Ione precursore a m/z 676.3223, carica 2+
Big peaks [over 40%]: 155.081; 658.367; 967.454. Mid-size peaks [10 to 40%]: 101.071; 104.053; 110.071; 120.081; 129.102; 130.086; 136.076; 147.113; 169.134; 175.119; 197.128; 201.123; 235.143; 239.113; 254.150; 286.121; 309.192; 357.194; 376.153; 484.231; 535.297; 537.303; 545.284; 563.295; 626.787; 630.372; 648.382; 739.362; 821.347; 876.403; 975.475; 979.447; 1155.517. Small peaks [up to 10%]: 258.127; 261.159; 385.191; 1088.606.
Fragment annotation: y1 at 147.113, y4 at 537.303, y6 at 739.362, y8 at 967.454, y8(2+) at 484.231, y10 at 1155.517, y11(2+) at 626.787, b2 at 197.128, b3 at 254.150, b4 at 385.191, y1-H2O at 129.102, y1-NH3 at 130.086, a2 at 169.134, a4 at 357.194, int PGM at 286.121, Q immonium at 101.071, M immonium at 104.053, Y immonium at 136.076
Best candidate: VPGMPMSDQYVK - confident, 99%
Calculated mass: 1350.6312 Da; Error: -0.8 ppm; Share of listed intensity explained: 49%; Protein: AP-3 complex subunit delta-1 (Ap3d1, O54774); Protein positions: 715-726; Organism: Mus musculus; Measured neutral mass: 1350.630 Da

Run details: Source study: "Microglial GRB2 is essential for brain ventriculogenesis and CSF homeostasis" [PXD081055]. Organism: Mus musculus. Sample details: material: whole brain; genotype: wild type (Grb2 fl/fl control). Protein digestion was performed with trypsin. Spectra were acquired by HCD fragmentation; the instrument was Q Exactive Plus.